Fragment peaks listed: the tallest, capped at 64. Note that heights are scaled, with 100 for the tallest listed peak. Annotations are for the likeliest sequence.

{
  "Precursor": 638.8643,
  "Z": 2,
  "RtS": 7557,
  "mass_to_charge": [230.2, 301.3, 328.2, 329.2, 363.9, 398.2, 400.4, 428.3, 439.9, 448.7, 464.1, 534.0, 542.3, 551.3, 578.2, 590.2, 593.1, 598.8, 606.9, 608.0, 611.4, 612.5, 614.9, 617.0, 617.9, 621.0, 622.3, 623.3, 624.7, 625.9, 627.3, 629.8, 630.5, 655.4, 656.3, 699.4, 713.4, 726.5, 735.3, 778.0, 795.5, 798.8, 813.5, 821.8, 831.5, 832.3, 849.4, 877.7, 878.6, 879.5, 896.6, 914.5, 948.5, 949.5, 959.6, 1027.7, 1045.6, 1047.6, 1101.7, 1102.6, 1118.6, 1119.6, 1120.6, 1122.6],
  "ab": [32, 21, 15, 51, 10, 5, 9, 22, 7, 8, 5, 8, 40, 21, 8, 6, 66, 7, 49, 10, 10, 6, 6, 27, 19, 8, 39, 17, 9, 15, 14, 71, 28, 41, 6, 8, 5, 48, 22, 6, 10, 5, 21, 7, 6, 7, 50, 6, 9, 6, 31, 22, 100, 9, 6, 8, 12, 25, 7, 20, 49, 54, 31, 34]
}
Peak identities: y4 = 464.1, y5 +S = 551.3, y6 +A = 622.3, y7 +I = 735.3, y8 +N = 849.4, y9 +V = 948.5, b1 +[+229.1629]-V = 329.2, b2 +V = 428.3, b3 +N = 542.3, b4 +I = 655.4, b5 +A = 726.5, b6 +S = 813.5, b7 +T = 914.5, b8 +M = 1045.6, b9 +G = 1102.6, y8-H2O = 831.5, y8-NH3 = 832.3, b6-H2O = 795.5, b7-H2O = 896.6, a1 = 301.3, a2 = 400.4, precursor-H2O 2+ = 629.8, y6 M+1 = 623.3, b4 M+1 = 656.3, y9 M+1 = 949.5
Top candidate: [+229.1629]-VVNIASTMGR - confident, 99%
Calculated monoisotopic mass: 1275.7172 Da
Explained intensity: 52%
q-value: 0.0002
From protein: Retinol dehydrogenase 7 (Rdh7, P55006)
Protein positions: 159-168
Protein's organism: Rattus norvegicus

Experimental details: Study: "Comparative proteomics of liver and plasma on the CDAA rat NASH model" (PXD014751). The sample was taken from Rattus norvegicus. Sample details: strain: Han Wistar (RjHan:WI); time: 12 weeks on diet; diet: CDAA and CSAA animals mixed in one TMT plex. Cleavage enzyme: trypsin. Which instrument and fragmentation? Orbitrap Fusion Lumos and CID. MS2 resolution: low (0.5 m/z tolerance).